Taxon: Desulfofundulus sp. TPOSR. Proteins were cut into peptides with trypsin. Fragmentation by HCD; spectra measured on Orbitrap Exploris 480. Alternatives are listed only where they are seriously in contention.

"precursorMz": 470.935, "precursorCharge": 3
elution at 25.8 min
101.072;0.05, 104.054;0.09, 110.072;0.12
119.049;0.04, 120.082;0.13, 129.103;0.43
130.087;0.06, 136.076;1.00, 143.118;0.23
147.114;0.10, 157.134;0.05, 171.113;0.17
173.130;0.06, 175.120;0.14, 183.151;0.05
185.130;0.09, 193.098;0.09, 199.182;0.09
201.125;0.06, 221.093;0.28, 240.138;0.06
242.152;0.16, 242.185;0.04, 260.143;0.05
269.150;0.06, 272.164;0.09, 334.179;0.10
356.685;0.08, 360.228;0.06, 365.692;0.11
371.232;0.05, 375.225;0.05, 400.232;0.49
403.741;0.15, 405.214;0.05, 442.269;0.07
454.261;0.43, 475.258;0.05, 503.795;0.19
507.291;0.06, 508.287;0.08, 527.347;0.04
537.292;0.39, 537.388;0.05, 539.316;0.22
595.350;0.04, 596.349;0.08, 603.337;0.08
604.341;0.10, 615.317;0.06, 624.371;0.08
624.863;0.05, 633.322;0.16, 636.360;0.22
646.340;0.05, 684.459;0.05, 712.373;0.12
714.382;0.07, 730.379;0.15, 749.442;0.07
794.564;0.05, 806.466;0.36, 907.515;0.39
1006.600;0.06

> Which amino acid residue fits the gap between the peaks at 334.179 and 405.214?
For a gap of 71.035, the match is alanine (A), with residue mass 71.037.

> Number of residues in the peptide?
Residue count: 13.

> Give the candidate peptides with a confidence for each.
YGLAVTGLVHPQR
Estimated probability: 0.99

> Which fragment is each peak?
y1: 175.12
y3: 400.23
y4: 537.29
y4(2+): 269.15
y5: 636.36
y6: 749.44
y6(2+): 375.23
y7: 806.47
y7(2+): 403.74
y8: 907.52
y8(2+): 454.26
y9(2+): 503.80
y10(2+): 539.32
y12(2+): 624.37
b2: 221.09
b3: 334.18
b4: 405.21
a2: 193.10
int. GL-28: 143.12
int. LA-28: 157.13
int. GL: 171.11
int. VT-28: 173.13
int. LA: 185.13
int. VT: 201.13
int. GLA: 242.15
int. AVT: 272.16
int. VTGL: 371.23
immonium Q: 101.07
immonium H: 110.07
immonium Y: 136.08

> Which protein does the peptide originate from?
Selenide, water dikinase (selD, A0A6N7INQ9, Desulfofundulus thermobenzoicus), residues 146 to 158; the same sequence is also encoded elsewhere (other genes: 1).

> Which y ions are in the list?
y1, y3, y4, y5, y6, y7, y8, y9, y10 and y12.

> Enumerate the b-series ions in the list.
b2, b3 and b4.